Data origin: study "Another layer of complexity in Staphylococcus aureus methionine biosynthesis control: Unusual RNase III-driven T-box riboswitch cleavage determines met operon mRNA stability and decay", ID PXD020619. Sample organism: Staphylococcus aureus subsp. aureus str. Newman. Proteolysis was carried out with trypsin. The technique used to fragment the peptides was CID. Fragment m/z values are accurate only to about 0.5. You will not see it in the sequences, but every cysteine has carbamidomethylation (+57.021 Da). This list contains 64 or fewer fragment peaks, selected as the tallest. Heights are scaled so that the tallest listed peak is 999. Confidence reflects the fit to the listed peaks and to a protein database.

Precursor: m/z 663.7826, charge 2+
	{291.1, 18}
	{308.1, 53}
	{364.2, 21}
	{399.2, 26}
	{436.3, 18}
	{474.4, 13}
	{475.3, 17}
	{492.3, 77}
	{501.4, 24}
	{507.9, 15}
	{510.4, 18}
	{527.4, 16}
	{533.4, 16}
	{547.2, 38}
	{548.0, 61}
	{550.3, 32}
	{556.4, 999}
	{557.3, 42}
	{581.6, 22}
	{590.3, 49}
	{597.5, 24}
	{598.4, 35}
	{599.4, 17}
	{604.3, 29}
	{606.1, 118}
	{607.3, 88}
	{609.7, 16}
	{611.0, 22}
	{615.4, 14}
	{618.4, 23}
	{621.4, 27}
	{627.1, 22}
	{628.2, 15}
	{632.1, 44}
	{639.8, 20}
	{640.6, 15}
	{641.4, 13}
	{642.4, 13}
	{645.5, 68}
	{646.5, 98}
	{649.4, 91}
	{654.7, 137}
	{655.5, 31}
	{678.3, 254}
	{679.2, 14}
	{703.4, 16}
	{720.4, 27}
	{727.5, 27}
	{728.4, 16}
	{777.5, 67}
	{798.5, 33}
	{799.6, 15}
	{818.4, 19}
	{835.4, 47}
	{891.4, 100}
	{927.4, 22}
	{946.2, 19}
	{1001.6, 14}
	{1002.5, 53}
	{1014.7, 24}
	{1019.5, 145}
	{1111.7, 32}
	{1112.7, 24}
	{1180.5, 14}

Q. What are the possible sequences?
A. FCQNVADQGCK (confidence 99%)

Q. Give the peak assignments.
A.
  678.3 y6
  1019.5 y9
  654.7 precursor-H2O²⁺
  891.4 y8
  649.4 b5
  607.3 y5
  492.3 y4
  777.5 y7
  308.1 b2
  835.4 b7
  550.3 b4
  621.4 a5
  720.4 b6
  364.2 y3
  1180.5 b10
  679.2 y6 iso1

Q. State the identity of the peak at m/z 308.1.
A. m/z 308.1 = b2; the first 2 residues (FC), charge 1+.

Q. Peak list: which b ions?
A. b2, b4, b5, b6, b7 and b10.